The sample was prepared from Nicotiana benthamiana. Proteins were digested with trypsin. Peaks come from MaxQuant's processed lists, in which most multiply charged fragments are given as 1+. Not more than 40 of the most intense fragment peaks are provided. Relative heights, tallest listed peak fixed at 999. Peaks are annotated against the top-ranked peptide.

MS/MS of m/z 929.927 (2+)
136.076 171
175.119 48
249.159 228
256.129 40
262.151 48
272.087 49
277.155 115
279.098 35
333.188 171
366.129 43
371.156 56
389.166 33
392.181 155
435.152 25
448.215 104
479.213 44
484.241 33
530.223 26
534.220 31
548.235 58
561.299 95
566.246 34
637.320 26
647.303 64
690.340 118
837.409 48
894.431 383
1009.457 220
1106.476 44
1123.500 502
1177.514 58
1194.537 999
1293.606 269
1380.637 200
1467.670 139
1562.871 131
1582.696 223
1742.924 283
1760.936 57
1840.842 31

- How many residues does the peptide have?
  The peptide is 17 residues long.

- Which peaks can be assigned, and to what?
  imm. Y: 136.076
y1: 175.119
a2: 249.159
y2: 262.151
b2: 277.155
int YD: 279.098
y3: 333.188
int YDS: 366.129
int DSSV: 389.166
b3: 392.181
y4: 448.215
b4: 479.213
b5-H2O: 548.235
y5: 561.299
b5: 566.246
y12²⁺: 647.303
y6: 690.340
y7: 837.409
y8: 894.431
y9: 1009.457
y10-NH3: 1106.476
y10: 1123.500
y11-NH3: 1177.514
y11: 1194.537
y12: 1293.606
y13: 1380.637
y14: 1467.670
y15: 1582.696

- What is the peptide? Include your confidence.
  * LYDSSVANDGFELDASR, 99%

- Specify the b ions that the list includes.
  b2, b3, b4 and b5.

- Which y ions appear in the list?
  y1, y2, y3, y4, y5, y6, y7, y8, y9, y10, y11, y12, y13, y14 and y15.

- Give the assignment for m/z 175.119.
  The peak at m/z 175.119 is the ion y1, which here means the last residue (R), charge 1+.

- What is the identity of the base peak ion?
  m/z 1194.537 corresponds to y11, i.e. the last 11 residues (ANDGFELDASR), charge 1+.